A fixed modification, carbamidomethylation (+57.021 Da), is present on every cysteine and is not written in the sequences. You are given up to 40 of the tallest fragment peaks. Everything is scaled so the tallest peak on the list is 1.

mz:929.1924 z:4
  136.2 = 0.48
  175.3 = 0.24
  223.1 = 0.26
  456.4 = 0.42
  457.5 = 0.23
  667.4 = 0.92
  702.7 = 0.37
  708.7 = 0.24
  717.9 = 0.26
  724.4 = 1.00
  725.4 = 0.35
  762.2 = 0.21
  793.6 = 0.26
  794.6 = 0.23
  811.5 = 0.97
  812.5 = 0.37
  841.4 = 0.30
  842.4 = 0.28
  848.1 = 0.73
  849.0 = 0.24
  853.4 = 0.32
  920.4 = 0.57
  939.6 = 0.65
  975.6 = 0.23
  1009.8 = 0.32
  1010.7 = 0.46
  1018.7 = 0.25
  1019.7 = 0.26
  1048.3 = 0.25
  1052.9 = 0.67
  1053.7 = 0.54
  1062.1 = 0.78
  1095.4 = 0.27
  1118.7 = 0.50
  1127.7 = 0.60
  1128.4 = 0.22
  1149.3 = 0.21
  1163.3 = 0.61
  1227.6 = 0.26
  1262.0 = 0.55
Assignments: 175.3: y1; 456.4: y4; 667.4: y6; 724.4: y7; 811.5: y8; 939.6: y9; 1010.7: y10; 1018.7: b17²⁺; 1062.1: b18²⁺; 708.7: b18³⁺; 1127.7: b19²⁺; 1163.3: b20²⁺; 793.6: y8-H2O; 1118.7: b19-H2O²⁺; 136.2: immonium Y; 725.4: y7 isotope; 812.5: y8 isotope
Possible identities:
- FDRVYGQQQVM[Oxidation]AHQMSISMAQSYAQSGPNPALR as its M+1 isotope (probable, 85%)
PTMs: oxidation on M11 | Formula: C158H246N48O50S3 | From protein: DUF305 domain-containing protein (BK022_10350, A0A1S1P4X6) | Stretches of unproven order: F1-I17, Q21-Y23, P28-N29, P30-L32

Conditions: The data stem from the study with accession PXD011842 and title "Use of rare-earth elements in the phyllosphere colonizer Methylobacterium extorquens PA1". The material is from Methylorubrum extorquens PA1. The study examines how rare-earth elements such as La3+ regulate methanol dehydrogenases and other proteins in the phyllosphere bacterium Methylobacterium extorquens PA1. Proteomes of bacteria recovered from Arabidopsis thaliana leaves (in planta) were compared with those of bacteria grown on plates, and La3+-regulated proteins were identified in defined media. Sample details: strain: PA1; material: bacterial cells; setting: in planta (Arabidopsis thaliana phyllosphere). enzyme=trypsin. These are HCD spectra acquired on Orbitrap Fusion. The fragment scans are low resolution (about ±0.5 m/z).